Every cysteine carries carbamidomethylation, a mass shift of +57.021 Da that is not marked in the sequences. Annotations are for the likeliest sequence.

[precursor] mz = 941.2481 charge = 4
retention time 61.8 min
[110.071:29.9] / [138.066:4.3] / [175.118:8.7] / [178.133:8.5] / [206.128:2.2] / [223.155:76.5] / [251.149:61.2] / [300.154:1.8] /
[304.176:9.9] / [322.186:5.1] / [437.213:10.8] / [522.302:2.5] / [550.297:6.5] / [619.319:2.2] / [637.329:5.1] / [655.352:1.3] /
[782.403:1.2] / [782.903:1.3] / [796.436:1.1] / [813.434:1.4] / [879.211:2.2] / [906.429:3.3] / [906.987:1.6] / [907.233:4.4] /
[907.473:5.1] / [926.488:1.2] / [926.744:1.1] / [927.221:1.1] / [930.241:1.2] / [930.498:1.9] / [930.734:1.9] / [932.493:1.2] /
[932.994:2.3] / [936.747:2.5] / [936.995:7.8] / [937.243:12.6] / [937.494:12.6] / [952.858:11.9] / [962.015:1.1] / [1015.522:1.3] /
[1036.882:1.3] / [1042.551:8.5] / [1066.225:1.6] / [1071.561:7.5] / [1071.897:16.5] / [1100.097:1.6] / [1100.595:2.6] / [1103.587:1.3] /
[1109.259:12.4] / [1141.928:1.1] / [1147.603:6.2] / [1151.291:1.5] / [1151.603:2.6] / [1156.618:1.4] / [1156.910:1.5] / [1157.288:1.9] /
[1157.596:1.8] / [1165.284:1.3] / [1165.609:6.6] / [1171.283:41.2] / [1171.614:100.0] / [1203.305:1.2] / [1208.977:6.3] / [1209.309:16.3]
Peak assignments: 175.118 y1 +R; 813.434 y6; 1015.522 y8 +TT; 796.436 y13++; 962.015 y16++ +SLM; 1100.097 y18++ +YL; 952.858 y23+++; 1042.551 y26+++ +PGD; 1071.561 y27+++ +S; 1109.259 y28+++ +L; 1171.283 y30+++ +AD; 1208.977 y31+++ +I; 906.987 y31++++; 251.149 b2 +HI; 322.186 b3 +A; 437.213 b4 +D; 550.297 b5 +L; 637.329 b6 +S; 906.429 b9 +PGD; 1147.603 b11 +KL; 782.403 b14++ +RME; 304.176 b3-H2O; 619.319 b6-H2O; 223.155 a2; 522.302 a5; 936.747 p-H2O++++; 936.995 p-NH3++++; 300.154 IAD internal; 110.071 immonium H; 782.903 b14++ 13C; 907.233 y31++++ 13C; 937.243 p-NH3++++ 13C; 937.494 p-NH3++++ 13C2; 1071.897 y27+++ 13C; 1100.595 y18++ 13C; 1171.614 y30+++ 13C; 1209.309 y31+++ 13C
Proposed peptides:
1. HIADLSPGDKLRMEYLSLMHAIVRTTPYLQHR (probable)
Mods: none; Molecular formula: C167H269N49O46S2; Calculated monoisotopic mass: 3760.9658 Da; Species: Homo sapiens; Precursor neutral mass: 3760.963 Da; Order not fixed by the main ion series: P7-D9, K10-L11, R12-E14, Y15-L16, S17-M19, H20-R24, P27-H31

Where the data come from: Taxon: Homo sapiens. Digestion enzyme: trypsin. Fragmentation used: HCD.